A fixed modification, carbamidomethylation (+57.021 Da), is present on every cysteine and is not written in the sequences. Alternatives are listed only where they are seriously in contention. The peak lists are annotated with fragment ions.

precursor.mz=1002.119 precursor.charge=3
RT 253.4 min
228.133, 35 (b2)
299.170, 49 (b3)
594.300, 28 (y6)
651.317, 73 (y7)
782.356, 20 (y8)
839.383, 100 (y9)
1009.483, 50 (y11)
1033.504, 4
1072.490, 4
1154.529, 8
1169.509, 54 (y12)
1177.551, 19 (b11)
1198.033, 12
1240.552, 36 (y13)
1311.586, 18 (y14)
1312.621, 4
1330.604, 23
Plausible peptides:
* NIAFGEADVM[Oxidation]IAGGAEMAACGLGMGGFGASR (confidence 75%)
* NIAYGEADVMIAGGAEMAACGLGMGGFGASR (confidence 15%)
Another sequence also explains some of the peaks.

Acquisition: The biological material was derived from Pseudomonas putida KT2440. Experimental condition: strain: PaW85 (KT2440 isogenic); material: whole cells; genotype: wild type; medium: M9 glucose + casamino acids; time: mid-log phase. Peptides were produced with trypsin as the protease. The spectra were recorded on LTQ Orbitrap XL.